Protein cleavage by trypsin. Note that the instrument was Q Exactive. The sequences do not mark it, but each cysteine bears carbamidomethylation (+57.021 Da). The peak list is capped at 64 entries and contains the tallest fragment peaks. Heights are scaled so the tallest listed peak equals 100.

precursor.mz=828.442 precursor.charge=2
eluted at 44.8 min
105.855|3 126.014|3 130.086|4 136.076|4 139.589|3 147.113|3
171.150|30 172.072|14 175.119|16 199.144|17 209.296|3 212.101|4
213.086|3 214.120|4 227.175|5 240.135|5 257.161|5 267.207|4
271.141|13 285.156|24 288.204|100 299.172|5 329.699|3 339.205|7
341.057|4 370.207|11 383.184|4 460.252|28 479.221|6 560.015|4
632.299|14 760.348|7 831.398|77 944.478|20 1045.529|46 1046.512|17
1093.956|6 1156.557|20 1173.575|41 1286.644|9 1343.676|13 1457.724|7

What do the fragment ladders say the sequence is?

The precursor at m/z 828.442, charge 2+, has a neutral mass of 1654.869 Da.

y ladder, starting at 19.018 for water plus a proton, read from the C-terminus:
y1 175.119: +156.101 = R
y2 288.204: +113.085 = L/I
y4 460.252: +172.048 = a gap that could be D + G
y6 632.299: +172.047 = a gap that could be D + G
y7 760.348: +128.049 = Q
y8 831.398: +71.050 = A
y9 944.478: +113.080 = L/I
y10 1045.529: +101.051 = T
y11 1173.575: +128.046 = Q
y13 1343.676: +170.101 = a gap that could be A + V, or G + L/I
y14 1457.724: +114.048 = N
Mass difference, last y ion to MH+: 198.15 = a gap consistent with V + V

b-ion ladder, read starting at the N-terminus, from a single proton (1.007):
b2 199.144: +198.137 = a gap consistent with V + V
b4 370.207: +171.063 = a gap that could be G + N

b 370.207 plus y 1343.676 differs from the neutral mass plus two protons by 57.00 = G
b 370.207 plus y 1173.575 differs from the neutral mass plus two protons by 113.10 = L/I

Sequence with mass gaps: (198.137 Da)NGLQTLAQ(172.047 Da)(172.048 Da)LR. I and L are not distinguished.

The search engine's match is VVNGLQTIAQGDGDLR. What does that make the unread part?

198.137 Da is VV, whose residues add up to 198.137.
172.047 Da is GD, whose residues add up to 172.048.
172.048 Da is GD, whose residues add up to 172.048.
Its calculated mass is 1654.864 Da, and the precursor gives 1654.869.

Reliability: 99%
Assignments: 175.119 y1, 288.204 y2, 460.252 y4, 632.299 y6, 760.348 y7, 831.398 y8, 944.478 y9, 1045.529 y10, 1173.575 y11, 1343.676 y13, 1457.724 y14, 199.144 b2, 370.207 b4, 1156.557 y11-17, 171.150 a2, 172.072 int. NG, 214.120 int. VN, 271.141 int. VNG, 285.156 int. NGL, 299.172 int. GLQ